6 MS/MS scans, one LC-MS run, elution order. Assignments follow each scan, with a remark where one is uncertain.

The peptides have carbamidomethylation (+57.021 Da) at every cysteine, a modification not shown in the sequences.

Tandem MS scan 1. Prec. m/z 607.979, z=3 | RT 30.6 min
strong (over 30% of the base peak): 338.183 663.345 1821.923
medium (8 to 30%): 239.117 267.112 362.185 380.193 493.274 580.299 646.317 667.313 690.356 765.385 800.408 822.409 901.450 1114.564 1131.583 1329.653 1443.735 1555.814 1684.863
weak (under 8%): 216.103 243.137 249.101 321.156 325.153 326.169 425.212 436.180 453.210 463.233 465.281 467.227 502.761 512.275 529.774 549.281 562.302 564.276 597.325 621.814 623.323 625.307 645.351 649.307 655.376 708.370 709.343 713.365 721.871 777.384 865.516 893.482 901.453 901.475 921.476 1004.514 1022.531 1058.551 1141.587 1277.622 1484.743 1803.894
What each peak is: no ion series assigned
Top hit: none found
Observed mass: 1820.915 Da

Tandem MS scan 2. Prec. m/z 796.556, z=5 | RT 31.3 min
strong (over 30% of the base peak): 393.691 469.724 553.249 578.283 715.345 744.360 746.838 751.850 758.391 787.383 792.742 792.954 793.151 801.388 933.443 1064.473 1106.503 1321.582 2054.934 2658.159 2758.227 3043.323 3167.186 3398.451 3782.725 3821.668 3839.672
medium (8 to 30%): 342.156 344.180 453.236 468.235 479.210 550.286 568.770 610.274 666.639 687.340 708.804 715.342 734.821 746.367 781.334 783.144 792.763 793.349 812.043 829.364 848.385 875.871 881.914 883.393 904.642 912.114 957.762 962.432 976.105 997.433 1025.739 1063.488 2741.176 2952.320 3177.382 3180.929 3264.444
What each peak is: 3264.444 -> y31 | 342.156 -> b3 +HGF | 479.210 -> b4 +H | 578.283 -> b5 +V | 715.342 -> b6 +H | 393.691 -> b7^2+ +A | 933.443 -> b8 +F | 553.249 -> b10^2+ +GD | 610.274 -> b11^2+ +N | 1064.473 -> b29^3+ | 1321.582 -> y25-NH3^2+ | 550.286 -> a5 | 792.954 -> precursor-H2O^5+ | 793.151 -> precursor-NH3^5+ | 793.349 -> precursor-NH3^5+ isotope
Top hit: HGFHVHAFGDNTN[Deamidated]GCISAGPHFNPHDKTHGGPTDSVR
Assignment confidence: 0.75
Alternative assignments: none found
Observed mass: 3977.744 Da

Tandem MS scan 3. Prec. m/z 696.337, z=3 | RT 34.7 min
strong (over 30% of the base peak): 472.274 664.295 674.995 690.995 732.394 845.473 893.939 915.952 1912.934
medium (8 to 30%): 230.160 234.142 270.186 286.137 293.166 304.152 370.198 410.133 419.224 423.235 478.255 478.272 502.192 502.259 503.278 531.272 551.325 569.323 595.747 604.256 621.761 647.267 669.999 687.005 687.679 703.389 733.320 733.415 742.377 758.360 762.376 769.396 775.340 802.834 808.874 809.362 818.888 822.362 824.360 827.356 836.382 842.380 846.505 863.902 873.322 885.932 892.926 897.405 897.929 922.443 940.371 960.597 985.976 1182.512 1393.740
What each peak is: no ion series assigned
Top hit: none found
Observed mass: 2085.989 Da

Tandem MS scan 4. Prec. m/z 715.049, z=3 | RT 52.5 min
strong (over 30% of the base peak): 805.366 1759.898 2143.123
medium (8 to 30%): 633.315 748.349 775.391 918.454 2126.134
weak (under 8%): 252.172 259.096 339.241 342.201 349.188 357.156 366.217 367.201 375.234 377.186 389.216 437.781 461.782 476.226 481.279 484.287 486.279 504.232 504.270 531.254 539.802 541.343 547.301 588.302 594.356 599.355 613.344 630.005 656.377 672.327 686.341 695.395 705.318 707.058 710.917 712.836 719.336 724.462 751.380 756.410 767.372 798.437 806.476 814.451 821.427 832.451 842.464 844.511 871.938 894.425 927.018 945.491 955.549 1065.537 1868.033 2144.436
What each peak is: 375.234 -> y3 +TVR | 504.270 -> y4 +E | 633.315 -> y5 +E | 748.349 -> y6 +D | 805.366 -> y7 +G | 918.454 -> y8 +L | 1065.537 -> y9 +F | 775.391 -> y13^2+ | 1759.898 -> y15 +PI | 630.005 -> y16^3+ +K | 481.279 -> b4 | 594.356 -> b5 +I | 539.802 -> b9^2+ | 613.344 -> b10^2+ +F | 871.938 -> y15-NH3^2+ | 366.217 -> b3-H2O | 367.201 -> b3-NH3 | 2143.123 -> precursor | 357.156 -> internal PMQ | 389.216 -> internal QFL
Top hit: [Formyl]-NLKPIKPMQFLGDEETVR
Assignment confidence: 0.85
Alternative assignments: none found
Explained intensity: 68% | Observed mass: 2142.125 Da

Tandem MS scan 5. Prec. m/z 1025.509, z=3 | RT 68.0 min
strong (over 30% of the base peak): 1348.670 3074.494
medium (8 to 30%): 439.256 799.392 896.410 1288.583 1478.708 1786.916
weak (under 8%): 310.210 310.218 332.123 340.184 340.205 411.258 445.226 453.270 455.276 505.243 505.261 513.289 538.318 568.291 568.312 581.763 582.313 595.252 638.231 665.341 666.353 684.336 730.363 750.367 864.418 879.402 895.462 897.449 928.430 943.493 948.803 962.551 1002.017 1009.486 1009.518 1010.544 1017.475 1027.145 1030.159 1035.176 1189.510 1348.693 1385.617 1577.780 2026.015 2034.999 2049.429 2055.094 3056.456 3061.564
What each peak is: 684.336 -> y6 | 896.410 -> y8 +PD | 1009.486 -> y9 +L | 505.243 -> y9^2+ | 1348.670 -> y12 +PEI | 1786.916 -> y16 | 943.493 -> y17^2+ +V | 1189.510 -> b10 | 595.252 -> b10^2+ | 1288.583 -> b11 +V | 1385.617 -> b12 +P | 799.392 -> b14^2+ +IV | 730.363 -> y13-H2O^2+ | 332.123 -> b3-H2O | 3074.494 -> precursor | 310.210 -> internal IVP | 340.184 -> internal PEI | 439.256 -> internal PIVE | 453.270 -> internal PEIL
Top hit: [Formyl]-YASICQMHGIVPIVEPEILPDGDHDLK
Assignment confidence: 0.25
Alternative assignments: YAS[Formyl]ICQMHGIVPIVEPEILPDGDHDLK (0.05)
The doubt is over which residue is modified.
Observed mass: 3073.505 Da

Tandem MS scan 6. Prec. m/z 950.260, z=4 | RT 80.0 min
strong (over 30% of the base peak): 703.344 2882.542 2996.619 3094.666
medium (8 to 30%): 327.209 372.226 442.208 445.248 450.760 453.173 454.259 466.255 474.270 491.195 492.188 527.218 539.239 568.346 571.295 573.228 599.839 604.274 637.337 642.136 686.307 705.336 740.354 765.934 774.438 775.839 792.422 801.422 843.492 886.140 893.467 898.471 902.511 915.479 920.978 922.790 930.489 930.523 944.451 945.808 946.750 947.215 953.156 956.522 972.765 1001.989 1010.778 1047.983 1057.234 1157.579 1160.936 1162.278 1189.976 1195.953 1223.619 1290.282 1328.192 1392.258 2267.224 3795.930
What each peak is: 843.492 -> y7 | 450.760 -> y8^2+ +G | 1392.258 -> y26^2+ | 2882.542 -> y27 +V | 3094.666 -> y29 +VI | 327.209 -> b3 +VIN | 703.344 -> b6 +DNF | 956.522 -> y18-NH3^2+ | 539.239 -> b5-NH3 | 686.307 -> b6-NH3 | 898.471 -> b8-NH3 | 491.195 -> internal NDNF
Top hit: VINDNFVIVEGLMSTVHAITATQKTVDGPSGKLWR picked at isotope +1
Assignment confidence: 0.55
Alternative assignments: none found
Observed mass: 3797.011 Da (M+1 peak)

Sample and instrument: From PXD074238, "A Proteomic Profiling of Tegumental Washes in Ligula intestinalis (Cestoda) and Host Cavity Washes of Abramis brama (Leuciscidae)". Experimental condition: extract: PBS wash with protease inhibitors. Proteins were cut into peptides with trypsin. Instrument of acquisition: timsTOF Pro.